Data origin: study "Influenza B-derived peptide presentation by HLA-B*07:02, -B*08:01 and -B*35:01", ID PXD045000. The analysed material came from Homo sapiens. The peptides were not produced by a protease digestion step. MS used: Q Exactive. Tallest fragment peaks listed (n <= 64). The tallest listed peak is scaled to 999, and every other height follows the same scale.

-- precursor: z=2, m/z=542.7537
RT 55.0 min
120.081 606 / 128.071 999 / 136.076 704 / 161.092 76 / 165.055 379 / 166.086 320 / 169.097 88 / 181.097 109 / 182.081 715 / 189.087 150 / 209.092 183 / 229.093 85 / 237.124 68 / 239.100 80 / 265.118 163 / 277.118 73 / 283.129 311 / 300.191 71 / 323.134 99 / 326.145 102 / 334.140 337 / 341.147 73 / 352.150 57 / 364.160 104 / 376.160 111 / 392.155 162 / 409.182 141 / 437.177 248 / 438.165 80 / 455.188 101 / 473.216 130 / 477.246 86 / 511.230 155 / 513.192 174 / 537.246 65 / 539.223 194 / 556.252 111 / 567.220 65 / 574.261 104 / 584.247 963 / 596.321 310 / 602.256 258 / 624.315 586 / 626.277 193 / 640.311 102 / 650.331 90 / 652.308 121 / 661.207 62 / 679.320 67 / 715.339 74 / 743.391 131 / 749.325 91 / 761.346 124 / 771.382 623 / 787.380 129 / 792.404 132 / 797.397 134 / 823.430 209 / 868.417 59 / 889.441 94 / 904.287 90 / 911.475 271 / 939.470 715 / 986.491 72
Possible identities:
* EPNNFISTY: firm, 99%
Modified residues: none; Bonds covered: 6 of 8; Species: Homo sapiens; Precursor neutral mass: 1083.493 Da; Order not fixed by the main ion series: E1-N3
Fragment matches:
imm(F) 120.081
imm(Y) 136.076
y1 182.081
b2-H2O 209.092
y2-H2O 265.118
y2 283.129
b3-H2O 323.134
int(PNN) 326.145
b3 341.147
y3-H2O 352.150
int(NNF) 376.160
b4-H2O 437.177
b4-NH3 438.165
b4 455.188
int(PNNF) 473.216
a5 574.261
b5-H2O 584.247
b5 602.256
b6 715.339